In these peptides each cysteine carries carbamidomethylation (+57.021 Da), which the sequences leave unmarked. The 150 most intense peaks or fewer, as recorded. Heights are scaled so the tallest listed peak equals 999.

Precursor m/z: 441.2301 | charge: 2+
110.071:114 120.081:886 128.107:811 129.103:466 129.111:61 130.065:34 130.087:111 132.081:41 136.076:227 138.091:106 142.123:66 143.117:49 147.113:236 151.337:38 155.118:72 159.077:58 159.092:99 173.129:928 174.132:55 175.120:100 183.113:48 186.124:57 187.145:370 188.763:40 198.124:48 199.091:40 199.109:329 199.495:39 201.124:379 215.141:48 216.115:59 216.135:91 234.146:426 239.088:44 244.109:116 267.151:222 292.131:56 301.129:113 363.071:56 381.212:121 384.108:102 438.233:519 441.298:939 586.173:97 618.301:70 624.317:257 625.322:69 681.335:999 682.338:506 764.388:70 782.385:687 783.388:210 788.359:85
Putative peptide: VTGWGFSK, probability 0.99
Elemental formula: C42H60N10O11
Mass error: +1.5 ppm
Source protein: Plasma kallikrein (KLKB1, P03952)
Residues: 519-526
Observed mass: 880.446 Da
Residues the ladder does not order: none
Peak identities:
  120.08 F immonium
  129.10 y1-18
  130.09 y1-17
  147.11 y1
  159.08 internal-TG
  159.09 W immonium
  173.13 a2
  174.13 a2+i
  183.11 b2-18
  201.12 b2
  216.12 internal-GW-28
  216.14 y2-18
  234.15 y2
  244.11 internal-GW
  292.13 internal-GFS
  301.13 internal-GWG
  381.21 y3
  438.23 y4
  624.32 y5
  625.32 y5+i
  681.34 y6
  682.34 y6+i
  764.39 y7-18
  782.39 y7
  783.39 y7+i

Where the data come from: The sample derives from Homo sapiens. The peptide ions were fragmented by HCD.